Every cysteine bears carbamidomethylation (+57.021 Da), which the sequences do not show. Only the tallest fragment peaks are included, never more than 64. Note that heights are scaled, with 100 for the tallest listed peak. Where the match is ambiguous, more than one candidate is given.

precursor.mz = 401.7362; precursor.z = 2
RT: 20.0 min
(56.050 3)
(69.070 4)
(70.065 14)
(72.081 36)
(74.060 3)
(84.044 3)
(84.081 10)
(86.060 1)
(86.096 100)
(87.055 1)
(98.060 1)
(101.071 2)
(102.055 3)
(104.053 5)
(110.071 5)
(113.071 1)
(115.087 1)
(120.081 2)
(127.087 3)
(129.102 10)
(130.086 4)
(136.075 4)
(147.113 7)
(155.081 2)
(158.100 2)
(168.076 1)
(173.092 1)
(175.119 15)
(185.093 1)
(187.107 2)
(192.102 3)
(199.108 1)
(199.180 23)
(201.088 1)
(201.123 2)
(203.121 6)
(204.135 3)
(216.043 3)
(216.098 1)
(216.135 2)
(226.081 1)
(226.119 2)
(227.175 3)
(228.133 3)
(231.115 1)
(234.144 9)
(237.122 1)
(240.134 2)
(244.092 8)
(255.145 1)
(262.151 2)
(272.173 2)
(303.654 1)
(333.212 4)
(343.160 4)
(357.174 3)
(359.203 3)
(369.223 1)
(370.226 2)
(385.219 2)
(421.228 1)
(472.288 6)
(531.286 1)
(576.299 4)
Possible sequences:
1. IINEVSK (prob. 0.80)
2. another sequence or form (prob. 0.20)
Fragment matches:
147.113,y1 +K
234.144,y2 +S
333.212,y3 +V
576.299,y5 +NE
227.175,b2 +II
129.102,y1-H2O
130.086,y1-NH3
216.135,y2-H2O
199.180,a2
187.107,internal VS
216.098,internal NE-CO
226.081,internal NE-H2O
228.133,internal IN
244.092,internal NE
343.160,internal NEV
357.174,internal INE
72.081,V immonium
84.044,E-H2O immonium
84.081,K-NH3 immonium
86.096,L/I immonium
87.055,N immonium
102.055,E immonium

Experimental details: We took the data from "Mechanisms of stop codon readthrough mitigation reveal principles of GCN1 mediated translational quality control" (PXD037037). The study covers Caenorhabditis elegans and Homo sapiens. The proteins were cleaved with trypsin. The measurements used Q Exactive HF as the mass spectrometer and HCD for fragmentation.